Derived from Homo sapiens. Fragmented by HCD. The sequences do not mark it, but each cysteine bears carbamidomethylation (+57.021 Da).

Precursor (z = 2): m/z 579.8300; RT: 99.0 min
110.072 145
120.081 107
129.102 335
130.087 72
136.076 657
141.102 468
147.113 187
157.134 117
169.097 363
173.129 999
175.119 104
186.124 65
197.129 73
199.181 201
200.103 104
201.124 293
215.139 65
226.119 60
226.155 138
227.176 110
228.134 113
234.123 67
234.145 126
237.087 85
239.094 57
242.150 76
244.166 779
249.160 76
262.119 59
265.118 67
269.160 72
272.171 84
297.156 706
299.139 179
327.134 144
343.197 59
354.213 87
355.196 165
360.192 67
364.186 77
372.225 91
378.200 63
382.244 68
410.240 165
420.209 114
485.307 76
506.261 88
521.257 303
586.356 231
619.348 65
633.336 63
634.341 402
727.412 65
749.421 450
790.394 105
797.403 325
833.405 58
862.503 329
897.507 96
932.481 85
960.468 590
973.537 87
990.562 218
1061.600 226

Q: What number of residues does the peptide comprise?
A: Its length is 10 residues.

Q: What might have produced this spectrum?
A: PAQLYTLQPK (secure, 99%)

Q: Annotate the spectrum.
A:
147.11 → y_1
244.17 → y_2
372.23 → y_3
485.31 → y_4
586.36 → y_5
749.42 → y_6
862.50 → y_7
990.56 → y_8
1061.60 → y_9
169.10 → b_2
297.16 → b_3
410.24 → b_4
129.10 → y_1-H2O
130.09 → y_1-NH3
226.16 → y_2-H2O
354.21 → y_3-H2O
355.20 → y_3-NH3
973.54 → y_8-NH3
141.10 → a_2
269.16 → a_3
382.24 → a_4
197.13 → internal TL-H2O
200.10 → internal AQ
215.14 → internal TL
226.12 → internal QP
242.15 → internal QL
265.12 → internal YT
343.20 → internal TLQ
360.19 → internal LYT-H2O
378.20 → internal LYT
506.26 → internal QLYT
136.08 → immonium Y

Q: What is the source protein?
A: Bifunctional purine biosynthesis protein ATIC (ATIC, P31939), residues 216 to 225.

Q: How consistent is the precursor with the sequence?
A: Calculation gives m/z 579.8295, hence an error of +0.9 ppm.